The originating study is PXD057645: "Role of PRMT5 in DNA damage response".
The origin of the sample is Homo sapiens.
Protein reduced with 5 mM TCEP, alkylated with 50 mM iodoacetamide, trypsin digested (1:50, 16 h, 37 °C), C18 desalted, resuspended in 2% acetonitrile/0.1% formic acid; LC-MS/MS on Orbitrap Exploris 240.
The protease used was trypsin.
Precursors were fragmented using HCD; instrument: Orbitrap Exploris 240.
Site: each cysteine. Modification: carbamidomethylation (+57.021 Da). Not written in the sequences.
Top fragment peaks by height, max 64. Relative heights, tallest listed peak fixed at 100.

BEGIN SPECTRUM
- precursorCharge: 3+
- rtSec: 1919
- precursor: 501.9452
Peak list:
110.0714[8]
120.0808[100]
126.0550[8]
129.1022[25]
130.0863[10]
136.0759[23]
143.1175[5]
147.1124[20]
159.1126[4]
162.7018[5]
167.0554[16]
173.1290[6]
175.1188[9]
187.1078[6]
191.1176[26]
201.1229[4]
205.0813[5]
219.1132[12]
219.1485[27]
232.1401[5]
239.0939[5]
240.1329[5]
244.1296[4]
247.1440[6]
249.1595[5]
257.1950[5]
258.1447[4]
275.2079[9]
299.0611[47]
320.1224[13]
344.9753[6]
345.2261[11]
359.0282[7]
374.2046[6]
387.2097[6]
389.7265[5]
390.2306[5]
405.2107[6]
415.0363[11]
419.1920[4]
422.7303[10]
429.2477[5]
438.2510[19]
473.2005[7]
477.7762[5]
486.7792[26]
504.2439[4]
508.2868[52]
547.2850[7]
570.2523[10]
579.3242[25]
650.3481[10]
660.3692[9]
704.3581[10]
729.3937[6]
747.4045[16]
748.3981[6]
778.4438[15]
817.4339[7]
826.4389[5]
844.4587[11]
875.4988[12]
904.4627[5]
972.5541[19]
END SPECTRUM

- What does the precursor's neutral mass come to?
  The value is 1502.814 Da, the product of (m/z − 1.00728) and 3.

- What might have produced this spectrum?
  VFDGIPPPYDKKK
Confidence: 99%
Lower-ranked matches: none found

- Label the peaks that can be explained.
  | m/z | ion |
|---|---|
| 120.08 | imm. F |
| 129.10 | y1-H2O |
| 130.09 | y1-NH3 |
| 136.08 | imm. Y |
| 147.11 | y1 |
| 219.15 | a2 |
| 247.14 | b2 |
| 257.20 | y2-H2O |
| 275.21 | y2 |
| 320.12 | FDG internal |
| 389.73 | y6(2+) |
| 419.19 | b4 |
| 429.25 | y7-H2O(2+) |
| 438.25 | y7(2+) |
| 473.20 | PPYD internal |
| 477.78 | y8-H2O(2+) |
| 486.78 | y8(2+) |
| 504.24 | PYDK internal |
| 570.25 | PPPYD internal |
| 729.39 | PPYDKK internal |
| 778.44 | y6 |
| 875.50 | y7 |
| 972.55 | y8 |

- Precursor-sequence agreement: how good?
  The computed m/z is 501.9450; the error is therefore +0.3 ppm.

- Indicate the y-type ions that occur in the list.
  y1, y2, y6, y7 and y8.

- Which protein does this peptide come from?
  Large ribosomal subunit protein uL13 (RPL13A, P40429), residues 104 to 116 (shared; other genes: 1).

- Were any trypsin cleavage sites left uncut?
  Yes; the enzyme missed 2, after K11 and K12.